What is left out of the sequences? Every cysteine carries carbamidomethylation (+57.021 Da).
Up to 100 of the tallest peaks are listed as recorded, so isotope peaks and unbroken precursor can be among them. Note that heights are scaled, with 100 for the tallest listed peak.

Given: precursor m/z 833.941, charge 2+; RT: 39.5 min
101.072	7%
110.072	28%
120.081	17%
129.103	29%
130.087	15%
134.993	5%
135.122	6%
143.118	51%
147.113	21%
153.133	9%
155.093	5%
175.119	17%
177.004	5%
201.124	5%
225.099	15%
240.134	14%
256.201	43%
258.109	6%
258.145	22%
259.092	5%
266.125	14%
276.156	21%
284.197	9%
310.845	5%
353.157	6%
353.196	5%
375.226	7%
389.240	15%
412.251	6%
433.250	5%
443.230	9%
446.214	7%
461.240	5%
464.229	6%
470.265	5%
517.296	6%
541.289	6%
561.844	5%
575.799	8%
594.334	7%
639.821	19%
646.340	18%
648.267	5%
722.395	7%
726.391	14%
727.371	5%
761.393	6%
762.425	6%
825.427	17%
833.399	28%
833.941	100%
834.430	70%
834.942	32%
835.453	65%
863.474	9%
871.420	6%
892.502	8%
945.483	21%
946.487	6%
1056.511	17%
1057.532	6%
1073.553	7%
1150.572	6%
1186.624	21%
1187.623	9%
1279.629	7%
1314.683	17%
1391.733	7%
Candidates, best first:
1. KSHQIQGLEEQIEK (99%)
Modified residues: none
Elemental formula: C71H119N21O25
Calculated mass: 1665.8686 Da
Share of listed intensity explained: 53%
Backbone bonds with an ion: 11 of 13
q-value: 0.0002
From protein: Kinesin-like protein KIF20B (Kif20b, Q80WE4)
Position in protein: 1026-1039
Protein's organism: Mus musculus
Peak identities: 101.072 imm. Q, 110.072 imm. H, 129.103 y(1)-H2O, 130.087 y(1)-NH3, 147.113 y(1), 225.099 SH internal, 258.109 EQ internal, 258.145 y(2)-H2O, 259.092 EE internal, 266.125 HQ internal, 276.156 y(2), 353.157 SHQ internal, 353.196 b(3), 389.240 y(3), 464.229 b(4)-NH3, 517.296 y(4), 575.799 b(10)^2, 594.334 b(5), 639.821 b(11)^2, 646.340 y(5), 722.395 b(6), 726.391 y(12)^2, 761.393 b(7)-H2O, 825.427 prec-NH3^2, 833.941 prec^2, 892.502 b(8), 945.483 y(8), 946.487 y(8) M+1, 1056.511 y(9)-NH3, 1073.553 y(9), 1150.572 b(10), 1186.624 y(10), 1187.623 y(10) M+1, 1314.683 y(11), 1391.733 b(12)

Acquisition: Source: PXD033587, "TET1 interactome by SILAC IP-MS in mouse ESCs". Material from Mus musculus was analysed. Sample details: material: embryonic stem cells; silac mix: Tet1 FLAG IP (light) vs empty vector IP (heavy). Enzymatic digestion was performed using trypsin. These are HCD spectra acquired on LTQ Orbitrap Velos.